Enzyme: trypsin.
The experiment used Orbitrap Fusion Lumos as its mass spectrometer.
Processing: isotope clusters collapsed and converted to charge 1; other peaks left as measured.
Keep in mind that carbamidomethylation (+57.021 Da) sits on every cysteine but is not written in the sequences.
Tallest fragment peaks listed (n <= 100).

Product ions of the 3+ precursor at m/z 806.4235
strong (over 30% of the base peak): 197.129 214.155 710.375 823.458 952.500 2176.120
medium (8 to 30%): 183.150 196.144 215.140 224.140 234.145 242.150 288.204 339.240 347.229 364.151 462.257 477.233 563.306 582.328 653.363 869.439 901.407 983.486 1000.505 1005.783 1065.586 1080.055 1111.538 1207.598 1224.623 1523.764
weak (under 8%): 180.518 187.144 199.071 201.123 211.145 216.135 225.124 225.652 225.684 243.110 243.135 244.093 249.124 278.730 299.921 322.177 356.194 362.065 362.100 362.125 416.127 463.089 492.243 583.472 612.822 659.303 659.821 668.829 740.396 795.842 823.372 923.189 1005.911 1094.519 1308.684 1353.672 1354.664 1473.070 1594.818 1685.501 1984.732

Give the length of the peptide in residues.
The peptide is 21 residues long.

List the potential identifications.
QIPLKNEASENQLEIFTDISK
Confidence: 99%
Could also be: none

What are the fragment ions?
234.145 y2, 347.229 y3, 462.257 y4, 563.306 y5, 710.375 y6, 952.500 y8, 1065.586 y9, 1523.764 y13, 983.486 y17^2+, 2176.120 y19, 242.150 b2, 1224.623 b11, 612.822 b11^2+, 1594.818 b14, 216.135 y2-H2O, 1080.055 y19-NH3^2+, 224.140 b2-H2O, 225.124 b2-NH3, 322.177 b3-NH3, 1207.598 b11-NH3, 214.155 a2, 183.150 int IP-CO, 201.123 int IS, 211.145 int IP, 215.140 int LE-CO, 243.110 int NQ, 243.135 int LE, 244.093 int NE, 249.124 int FT, 339.240 int PLK, 356.194 int NQL, 364.151 int FTD, 477.233 int IFTD, 582.328 int PLKNE, 653.363 int PLKNEA

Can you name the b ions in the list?
b2, b11 and b14.

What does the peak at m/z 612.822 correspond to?
Ion: b11^2+. m/z: 612.822. Corresponds to the first 11 residues (QIPLKNEASEN), charge 2+.

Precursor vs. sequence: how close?
The expected m/z is 806.4235, making the error 0.0 ppm.